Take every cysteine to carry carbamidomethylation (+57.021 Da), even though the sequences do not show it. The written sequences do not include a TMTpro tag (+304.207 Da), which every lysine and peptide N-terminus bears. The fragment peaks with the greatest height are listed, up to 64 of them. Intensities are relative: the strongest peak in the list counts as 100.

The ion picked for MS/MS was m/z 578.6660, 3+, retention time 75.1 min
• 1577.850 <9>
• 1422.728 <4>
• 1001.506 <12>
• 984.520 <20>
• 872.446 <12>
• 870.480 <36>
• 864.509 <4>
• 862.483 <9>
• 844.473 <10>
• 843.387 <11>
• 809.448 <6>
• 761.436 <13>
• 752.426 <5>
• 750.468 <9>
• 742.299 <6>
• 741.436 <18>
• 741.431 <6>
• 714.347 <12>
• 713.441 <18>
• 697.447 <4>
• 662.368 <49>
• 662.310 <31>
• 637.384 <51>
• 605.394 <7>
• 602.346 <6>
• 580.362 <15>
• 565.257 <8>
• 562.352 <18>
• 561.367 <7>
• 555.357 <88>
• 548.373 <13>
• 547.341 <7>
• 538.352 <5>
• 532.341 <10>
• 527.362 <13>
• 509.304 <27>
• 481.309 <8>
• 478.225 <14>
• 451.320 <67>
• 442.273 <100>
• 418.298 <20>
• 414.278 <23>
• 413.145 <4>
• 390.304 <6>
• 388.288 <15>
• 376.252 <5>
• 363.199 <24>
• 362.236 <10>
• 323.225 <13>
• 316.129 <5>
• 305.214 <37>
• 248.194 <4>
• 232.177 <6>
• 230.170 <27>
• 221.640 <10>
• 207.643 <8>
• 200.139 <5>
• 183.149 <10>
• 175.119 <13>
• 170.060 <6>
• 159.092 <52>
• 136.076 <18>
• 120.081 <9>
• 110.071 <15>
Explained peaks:
- y1, 451.320
- y2, 580.362
- y3, 637.384
- y4, 750.468
- y5, 864.509
- b1, 442.273
- b1++, 221.640
- b2, 555.357
- b3, 741.436
- b4, 870.480
- b5, 984.520
- y2-H2O, 562.352
- a1, 414.278
- a2, 527.362
- a3, 713.441
- WE internal, 316.129
- imm. H, 110.071
- imm. W, 159.092
- tag ion, 305.214
Proposed sequence: HLWENLGEK [confident, 99%]
Chemical formula: C67[13C]14H126N16[15N]4O21; Calculated monoisotopic mass: 1732.9757 Da; Bond coverage: 8 of 8; Taxon: Mus musculus; Neutral mass: 1732.976 Da; Residues the ladder does not order: none

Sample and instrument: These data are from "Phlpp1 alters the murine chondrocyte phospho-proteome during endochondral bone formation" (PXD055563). The biological material was derived from Mus musculus. Experimental condition: material: chondrocytes; extract: total protein (unenriched); fraction: 09. Cleaved with trypsin. These spectra were measured on Orbitrap Fusion Lumos.